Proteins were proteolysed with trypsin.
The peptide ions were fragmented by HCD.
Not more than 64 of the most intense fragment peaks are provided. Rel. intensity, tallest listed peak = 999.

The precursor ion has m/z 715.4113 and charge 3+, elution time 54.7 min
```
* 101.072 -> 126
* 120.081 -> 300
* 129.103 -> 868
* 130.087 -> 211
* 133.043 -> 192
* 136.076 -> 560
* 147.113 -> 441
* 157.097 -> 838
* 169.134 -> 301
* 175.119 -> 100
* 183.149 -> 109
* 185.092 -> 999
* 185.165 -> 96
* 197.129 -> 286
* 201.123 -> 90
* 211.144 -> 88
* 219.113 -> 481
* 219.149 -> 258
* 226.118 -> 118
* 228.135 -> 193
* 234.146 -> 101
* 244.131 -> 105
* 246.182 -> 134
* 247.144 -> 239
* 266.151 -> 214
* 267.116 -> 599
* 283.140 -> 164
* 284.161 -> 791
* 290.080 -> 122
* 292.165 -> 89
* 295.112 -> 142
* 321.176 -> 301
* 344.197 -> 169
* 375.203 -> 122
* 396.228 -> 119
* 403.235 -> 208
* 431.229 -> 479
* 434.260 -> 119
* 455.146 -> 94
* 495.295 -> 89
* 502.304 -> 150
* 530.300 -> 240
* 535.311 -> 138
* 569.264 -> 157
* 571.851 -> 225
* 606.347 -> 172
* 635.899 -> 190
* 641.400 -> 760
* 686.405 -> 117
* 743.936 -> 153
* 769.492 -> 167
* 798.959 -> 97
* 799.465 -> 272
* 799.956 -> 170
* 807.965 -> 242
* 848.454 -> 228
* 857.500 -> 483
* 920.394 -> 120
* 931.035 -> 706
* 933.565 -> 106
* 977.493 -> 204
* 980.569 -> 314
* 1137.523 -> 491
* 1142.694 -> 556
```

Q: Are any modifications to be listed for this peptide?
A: Modifications to report: none.

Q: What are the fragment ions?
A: 147.113 y1 +K | 246.182 y2 +V | 641.400 y6 | 769.492 y7 +K | 1142.694 y10 +PIY | 571.851 y10++ | 635.899 y11++ +K | 743.936 y13++ +TD | 807.965 y14++ +Q | 857.500 y15++ +V | 931.035 y16++ +F | 980.569 y17++ +V | 185.092 b2 +SP | 284.161 b3 +V | 431.229 b4 +F | 530.300 b5 +V | 129.103 y1-H2O | 130.087 y1-NH3 | 798.959 y14-H2O++ | 266.151 b3-H2O | 157.097 a2 | 403.235 a4 | 502.304 a5 | 169.134 internal PV-CO | 183.149 internal PI-CO | 197.129 internal PV | 211.144 internal PI | 219.149 internal VF-CO | 228.135 internal VQ | 244.131 internal DK | 247.144 internal VF | 283.140 internal PGQ | 292.165 internal YK | 344.197 internal PVF | 375.203 internal FVQ | 495.295 internal PGQIV | 101.072 Imm-Q | 120.081 Imm-F | 136.076 Imm-Y

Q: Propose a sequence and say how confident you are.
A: SPVFVQTDKPIYKPGQIVK
Confidence: very strong